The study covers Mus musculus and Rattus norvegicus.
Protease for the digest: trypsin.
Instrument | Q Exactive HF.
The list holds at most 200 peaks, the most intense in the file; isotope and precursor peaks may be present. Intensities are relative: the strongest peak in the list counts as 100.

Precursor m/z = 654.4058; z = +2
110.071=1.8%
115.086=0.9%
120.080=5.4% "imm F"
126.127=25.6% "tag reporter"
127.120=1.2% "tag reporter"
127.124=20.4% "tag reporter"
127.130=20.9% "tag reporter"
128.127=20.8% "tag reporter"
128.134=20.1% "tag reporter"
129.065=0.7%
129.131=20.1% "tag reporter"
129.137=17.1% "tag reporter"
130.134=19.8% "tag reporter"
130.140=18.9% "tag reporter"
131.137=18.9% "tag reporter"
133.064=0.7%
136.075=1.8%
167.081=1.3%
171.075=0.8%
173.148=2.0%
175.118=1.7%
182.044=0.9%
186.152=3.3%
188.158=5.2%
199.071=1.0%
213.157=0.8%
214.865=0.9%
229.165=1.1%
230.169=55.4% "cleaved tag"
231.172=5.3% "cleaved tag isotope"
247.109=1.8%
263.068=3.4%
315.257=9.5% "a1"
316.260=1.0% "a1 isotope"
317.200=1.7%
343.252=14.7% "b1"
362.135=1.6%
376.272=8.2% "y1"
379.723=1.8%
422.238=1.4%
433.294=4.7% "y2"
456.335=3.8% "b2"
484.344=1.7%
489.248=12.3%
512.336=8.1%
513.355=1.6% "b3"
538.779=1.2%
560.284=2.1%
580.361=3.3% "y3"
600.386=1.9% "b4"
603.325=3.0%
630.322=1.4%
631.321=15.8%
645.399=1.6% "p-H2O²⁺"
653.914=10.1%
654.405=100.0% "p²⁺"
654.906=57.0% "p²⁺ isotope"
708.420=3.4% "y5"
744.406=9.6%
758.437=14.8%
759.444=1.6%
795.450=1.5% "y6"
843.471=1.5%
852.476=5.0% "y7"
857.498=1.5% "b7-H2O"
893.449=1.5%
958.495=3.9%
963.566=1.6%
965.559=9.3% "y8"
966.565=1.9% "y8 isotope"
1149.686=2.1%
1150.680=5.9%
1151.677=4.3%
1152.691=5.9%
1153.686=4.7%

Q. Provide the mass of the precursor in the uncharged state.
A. First m/z − 1.00728, then × 2: 1306.797 Da.

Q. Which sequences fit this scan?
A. (tmt)-ILGSGAFGK(tmt)
Conf.: 0.99
Lower-ranked matches: none close

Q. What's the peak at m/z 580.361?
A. The ion y3 gives the peak at m/z 580.361; it corresponds to the last 3 residues (FGK), charge 1+.

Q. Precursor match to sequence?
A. Since the calculated m/z is 654.4080, the error works out to -3.4 ppm.

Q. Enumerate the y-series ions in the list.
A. y1, y2, y3, y5, y6, y7 and y8.